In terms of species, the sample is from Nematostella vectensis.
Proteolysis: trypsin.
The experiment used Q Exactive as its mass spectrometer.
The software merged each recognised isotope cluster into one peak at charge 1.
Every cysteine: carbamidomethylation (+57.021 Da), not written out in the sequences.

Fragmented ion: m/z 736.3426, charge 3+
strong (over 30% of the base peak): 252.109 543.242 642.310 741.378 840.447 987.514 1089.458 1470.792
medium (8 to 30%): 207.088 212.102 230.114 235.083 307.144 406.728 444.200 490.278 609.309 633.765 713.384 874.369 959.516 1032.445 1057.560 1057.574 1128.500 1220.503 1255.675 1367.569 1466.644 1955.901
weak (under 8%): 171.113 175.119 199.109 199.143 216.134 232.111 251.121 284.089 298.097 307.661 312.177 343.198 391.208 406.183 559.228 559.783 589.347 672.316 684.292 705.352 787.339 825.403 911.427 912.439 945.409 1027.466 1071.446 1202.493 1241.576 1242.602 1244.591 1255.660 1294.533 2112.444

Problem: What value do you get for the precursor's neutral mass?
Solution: First m/z − 1.00728, then × 3: 2206.006 Da.

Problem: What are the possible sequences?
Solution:
* HNPGHVVVFMGSASDIDHCK 0.99

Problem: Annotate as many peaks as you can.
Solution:
int. VV: 199.143
int. NP: 212.102
b2-NH3+: 235.083
b2+: 252.109
int. HC: 298.097
y2+: 307.144
int. PGHV: 391.208
b4+: 406.183
y3+: 444.200
int. PGHVV: 490.278
b5+: 543.242
y4+: 559.228
b10++: 559.783
int. PGHVVV: 589.347
b6+: 642.310
y5+: 672.316
y12++: 684.292
a7+: 713.384
b7+: 741.378
y6+: 787.339
b8+: 840.447
y7+: 874.369
y8+: 945.409
a9+: 959.516
b9+: 987.514
y9+: 1032.445
y10-H2O+: 1071.446
y10+: 1089.458
y11-H2O+: 1202.493
y11+: 1220.503
b12-H2O+: 1244.591
y12+: 1367.569
y13+: 1466.644
y18+: 1955.901

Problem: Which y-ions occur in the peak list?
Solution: y2, y3, y4, y5, y6, y7, y8, y9, y10, y11, y12, y13 and y18.

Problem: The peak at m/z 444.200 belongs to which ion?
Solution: mz=444.200; ion=y3+; description=the last 3 residues (HCK), charge 1+

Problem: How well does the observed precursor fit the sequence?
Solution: The expected m/z is 736.3422, making the error +0.5 ppm.